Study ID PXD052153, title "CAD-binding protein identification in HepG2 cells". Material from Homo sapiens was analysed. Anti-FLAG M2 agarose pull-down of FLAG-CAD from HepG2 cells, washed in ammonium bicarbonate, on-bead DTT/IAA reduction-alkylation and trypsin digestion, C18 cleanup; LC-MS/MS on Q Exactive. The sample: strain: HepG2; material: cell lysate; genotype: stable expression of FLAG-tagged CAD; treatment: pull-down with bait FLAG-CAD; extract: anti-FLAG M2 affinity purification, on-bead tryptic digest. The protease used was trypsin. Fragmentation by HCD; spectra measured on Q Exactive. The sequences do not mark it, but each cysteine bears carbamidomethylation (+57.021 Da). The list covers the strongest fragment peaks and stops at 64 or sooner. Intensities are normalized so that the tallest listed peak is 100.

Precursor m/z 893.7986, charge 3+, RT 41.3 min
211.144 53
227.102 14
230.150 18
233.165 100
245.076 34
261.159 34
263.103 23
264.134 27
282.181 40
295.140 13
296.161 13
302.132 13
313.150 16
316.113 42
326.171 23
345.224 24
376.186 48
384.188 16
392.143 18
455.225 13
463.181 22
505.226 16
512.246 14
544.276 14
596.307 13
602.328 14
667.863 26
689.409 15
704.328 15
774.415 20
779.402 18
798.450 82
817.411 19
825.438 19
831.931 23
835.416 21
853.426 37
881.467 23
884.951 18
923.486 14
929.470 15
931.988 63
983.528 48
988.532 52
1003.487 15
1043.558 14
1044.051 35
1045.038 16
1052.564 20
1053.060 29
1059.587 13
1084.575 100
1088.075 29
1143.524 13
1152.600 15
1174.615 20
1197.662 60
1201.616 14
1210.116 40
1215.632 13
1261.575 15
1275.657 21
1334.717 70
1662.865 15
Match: LFDEAQLTVDNVHLTGQPVQEGLR, confident
Mods: none
Chemical formula: C117H187N33O39
Precursor error: +2.8 ppm
Intensity explained: 69%
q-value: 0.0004
Order not fixed by the main ion series: L1-F2, N11-V12, G16-Q17, P18-V19, Q20-E21, G22-R24
Peak annotations:
233.165 → a2
245.076 → internal DE
261.159 → b2
263.103 → internal FD
316.113 → internal DEA
345.224 → y3
376.186 → b3
384.188 → internal TGQP
392.143 → internal FDE
463.181 → internal FDEA
505.226 → b4
602.328 → y5
667.863 → y12^2+
704.328 → b6
774.415 → y14^2+
798.450 → y7
817.411 → b7
831.931 → y15^2+
881.467 → y16^2+
923.486 → y17-NH3^2+
931.988 → y17^2+
983.528 → y9
988.532 → y18^2+
1043.558 → y19-H2O^2+
1044.051 → y19-NH3^2+
1052.564 → y19^2+
1053.060 → y19^2+ isotope
1084.575 → y10
1088.075 → y20^2+
1152.600 → y21^2+
1197.662 → y11
1201.616 → y22-NH3^2+
1210.116 → y22^2+
1334.717 → y12
1662.865 → y15